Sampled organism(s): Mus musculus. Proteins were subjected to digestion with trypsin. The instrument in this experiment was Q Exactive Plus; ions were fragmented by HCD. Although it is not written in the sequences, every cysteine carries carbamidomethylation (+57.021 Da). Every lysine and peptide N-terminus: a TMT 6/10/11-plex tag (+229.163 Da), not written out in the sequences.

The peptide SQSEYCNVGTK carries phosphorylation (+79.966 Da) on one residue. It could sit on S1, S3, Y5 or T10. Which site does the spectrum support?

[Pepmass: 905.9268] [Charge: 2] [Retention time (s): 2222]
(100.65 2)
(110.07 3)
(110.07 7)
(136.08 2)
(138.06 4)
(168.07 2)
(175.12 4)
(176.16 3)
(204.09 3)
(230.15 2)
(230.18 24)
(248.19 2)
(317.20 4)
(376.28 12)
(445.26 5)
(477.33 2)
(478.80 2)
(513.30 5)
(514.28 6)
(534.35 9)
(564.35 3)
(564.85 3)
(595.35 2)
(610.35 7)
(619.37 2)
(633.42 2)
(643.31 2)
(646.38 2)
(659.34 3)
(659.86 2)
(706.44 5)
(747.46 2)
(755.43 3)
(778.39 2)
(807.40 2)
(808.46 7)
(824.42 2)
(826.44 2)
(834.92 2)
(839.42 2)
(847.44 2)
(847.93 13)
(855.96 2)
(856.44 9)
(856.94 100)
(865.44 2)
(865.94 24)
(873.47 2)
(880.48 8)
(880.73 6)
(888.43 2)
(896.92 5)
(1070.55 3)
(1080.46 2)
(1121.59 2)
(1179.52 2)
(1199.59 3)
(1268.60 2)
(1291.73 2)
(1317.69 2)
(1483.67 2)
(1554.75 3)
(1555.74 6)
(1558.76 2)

Answer: S3 (SQS[+79.9663]EYCNVGTK). Evidence: b1 at 317.20 and b2 at 445.26. Fits S3. Does not fit S1. The modification must be on S3, not on Y5, to fit y7 at 1070.55 and y8 at 1199.59. The observation of y3 at 534.35, y7 at 1070.55 and y8 at 1199.59 is consistent with S3 and inconsistent with T10.

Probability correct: 99%
Fragment annotation: [(317.20, "b1"), (376.28, "y1"), (445.26, "b2"), (477.33, "y2"), (514.28, "b3-H3PO4"), (534.35, "y3"), (633.42, "y4"), (747.46, "y5"), (856.94, "parent-H3PO4++"), (896.92, "parent-H2O++"), (1070.55, "y7"), (1080.46, "b7-H3PO4"), (1199.59, "y8")]